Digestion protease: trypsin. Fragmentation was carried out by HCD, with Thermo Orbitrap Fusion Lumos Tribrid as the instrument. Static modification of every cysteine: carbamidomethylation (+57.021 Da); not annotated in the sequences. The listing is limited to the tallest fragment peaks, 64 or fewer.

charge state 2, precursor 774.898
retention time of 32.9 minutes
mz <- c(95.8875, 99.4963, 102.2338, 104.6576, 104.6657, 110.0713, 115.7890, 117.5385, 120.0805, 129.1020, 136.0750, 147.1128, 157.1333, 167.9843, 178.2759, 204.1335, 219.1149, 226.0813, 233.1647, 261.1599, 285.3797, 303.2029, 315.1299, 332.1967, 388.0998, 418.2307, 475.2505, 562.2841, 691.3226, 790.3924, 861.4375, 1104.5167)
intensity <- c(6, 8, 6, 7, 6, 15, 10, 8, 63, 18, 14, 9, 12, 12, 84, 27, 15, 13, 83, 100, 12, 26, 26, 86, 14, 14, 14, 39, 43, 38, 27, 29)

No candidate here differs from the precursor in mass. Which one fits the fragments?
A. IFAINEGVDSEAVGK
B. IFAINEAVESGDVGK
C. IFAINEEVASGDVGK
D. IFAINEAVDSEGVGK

B
Matching b and y ions: 7 for A, 12 for B, 10 for C and 9 for D.

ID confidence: 0.99
Fragment matches: 120.0805 = F immonium, 129.1020 = y1-H2O+, 147.1128 = y1+, 204.1335 = y2+, 219.1149 = FA internal, 233.1647 = a2+, 261.1599 = b2+, 303.2029 = y3+, 315.1299 = NEA internal, 332.1967 = b3+, 418.2307 = y4+, 475.2505 = y5+, 562.2841 = y6+, 691.3226 = y7+, 790.3924 = y8+, 861.4375 = y9+, 1104.5167 = y11+